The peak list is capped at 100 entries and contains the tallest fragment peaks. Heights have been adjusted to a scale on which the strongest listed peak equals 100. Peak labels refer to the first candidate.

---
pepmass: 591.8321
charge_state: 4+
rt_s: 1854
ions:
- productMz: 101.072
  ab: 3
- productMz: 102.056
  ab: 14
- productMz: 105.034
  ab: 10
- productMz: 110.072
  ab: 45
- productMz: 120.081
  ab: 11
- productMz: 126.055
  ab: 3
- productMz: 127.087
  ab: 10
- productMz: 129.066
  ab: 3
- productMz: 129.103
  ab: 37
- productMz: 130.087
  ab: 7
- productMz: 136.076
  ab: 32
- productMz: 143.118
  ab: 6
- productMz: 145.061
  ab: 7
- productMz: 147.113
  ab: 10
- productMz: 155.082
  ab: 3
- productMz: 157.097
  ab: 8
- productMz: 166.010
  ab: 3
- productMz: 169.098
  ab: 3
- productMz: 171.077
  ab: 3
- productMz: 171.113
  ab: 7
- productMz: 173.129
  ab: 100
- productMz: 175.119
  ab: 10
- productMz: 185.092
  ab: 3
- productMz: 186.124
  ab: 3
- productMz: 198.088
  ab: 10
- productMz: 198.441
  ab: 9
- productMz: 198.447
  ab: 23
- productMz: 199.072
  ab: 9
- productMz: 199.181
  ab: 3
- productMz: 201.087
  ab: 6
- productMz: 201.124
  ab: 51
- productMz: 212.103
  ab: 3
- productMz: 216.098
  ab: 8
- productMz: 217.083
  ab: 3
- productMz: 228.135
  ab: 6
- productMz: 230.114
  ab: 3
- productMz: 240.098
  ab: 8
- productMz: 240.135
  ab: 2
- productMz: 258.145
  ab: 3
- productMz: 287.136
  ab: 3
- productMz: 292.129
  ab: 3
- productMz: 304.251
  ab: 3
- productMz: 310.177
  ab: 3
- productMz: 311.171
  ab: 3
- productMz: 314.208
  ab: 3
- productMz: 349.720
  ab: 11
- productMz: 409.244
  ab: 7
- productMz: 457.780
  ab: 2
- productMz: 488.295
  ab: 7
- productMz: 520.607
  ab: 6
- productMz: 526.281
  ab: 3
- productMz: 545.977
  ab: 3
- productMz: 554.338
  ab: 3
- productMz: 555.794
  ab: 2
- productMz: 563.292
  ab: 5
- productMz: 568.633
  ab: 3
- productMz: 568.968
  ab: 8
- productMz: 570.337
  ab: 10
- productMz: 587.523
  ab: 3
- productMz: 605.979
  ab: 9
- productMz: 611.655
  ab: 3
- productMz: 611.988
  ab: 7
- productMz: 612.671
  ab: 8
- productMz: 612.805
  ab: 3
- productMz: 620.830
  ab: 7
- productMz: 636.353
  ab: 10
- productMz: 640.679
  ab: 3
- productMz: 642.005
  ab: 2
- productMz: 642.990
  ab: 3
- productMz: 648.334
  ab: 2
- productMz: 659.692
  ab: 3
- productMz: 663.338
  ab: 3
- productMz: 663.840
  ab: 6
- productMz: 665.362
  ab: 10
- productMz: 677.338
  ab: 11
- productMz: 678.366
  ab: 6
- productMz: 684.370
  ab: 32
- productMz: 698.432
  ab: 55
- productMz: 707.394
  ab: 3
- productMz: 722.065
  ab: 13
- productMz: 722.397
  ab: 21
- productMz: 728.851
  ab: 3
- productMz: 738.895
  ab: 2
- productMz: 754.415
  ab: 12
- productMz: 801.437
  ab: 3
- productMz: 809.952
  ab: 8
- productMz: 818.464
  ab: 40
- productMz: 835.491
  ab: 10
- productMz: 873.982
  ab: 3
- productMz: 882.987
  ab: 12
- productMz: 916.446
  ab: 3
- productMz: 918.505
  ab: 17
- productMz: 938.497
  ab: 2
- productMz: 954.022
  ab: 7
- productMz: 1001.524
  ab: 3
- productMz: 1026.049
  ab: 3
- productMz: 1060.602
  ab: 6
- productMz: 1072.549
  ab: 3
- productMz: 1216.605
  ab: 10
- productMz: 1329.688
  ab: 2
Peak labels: y1 147.113 | y4 488.295 | y6 698.432 | y6(2+) 349.720 | y7 835.491 | y9 1060.602 | y15(2+) 818.464 | y15(3+) 545.977 | y16(2+) 882.987 | y17(2+) 918.505 | y17(3+) 612.671 | y18(2+) 954.022 | y18(3+) 636.353 | y19(3+) 665.362 | y20(2+) 1026.049 | y20(3+) 684.370 | y21(3+) 722.065 | b2 201.124 | b3 314.208 | b12(2+) 555.794 | y1-18 129.103 | y1-17 130.087 | y15-17(2+) 809.952 | y16-18(2+) 873.982 | a2 173.129 | internal-GP-28 127.087 | internal-LG-28 143.118 | internal-GS 145.061 | internal-GP 155.082 | internal-PA 169.098 | internal-LG 171.113 | internal-GSA-18 198.088 | internal-AE 201.087 | internal-SAA-18 212.103 | internal-GSA 216.098 | internal-SAA 230.114 | internal-LGS-18 240.135 | internal-LGS 258.145 | internal-GSAA 287.136 | imm(Q) 101.072 | imm(E) 102.056 | imm(H) 110.072 | y21(3+) isotope 722.397
Rank 1: SLLGSAAEPARGPPPQHPLQGRK
Confidence: 0.99
Modified residues: none
Formula: C103H170N34O30
Error: +7.2 ppm
Explained intensity: 66%
Backbone bonds with an ion: 13 of 22
From protein: Tetratricopeptide repeat protein 14 (TTC14, Q96N46)
Protein positions: 33-55
Precursor neutral mass: 2363.299 Da
Order not shown by the fragments: S1-L2, P9-G12, P15-Q16, P18-L19, Q20-R22

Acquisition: The sample was sourced from Homo sapiens. Sample conditions: strain: HEK293; material: cells; fraction: 10. Digestion enzyme: trypsin. Which fragmentation method? HCD.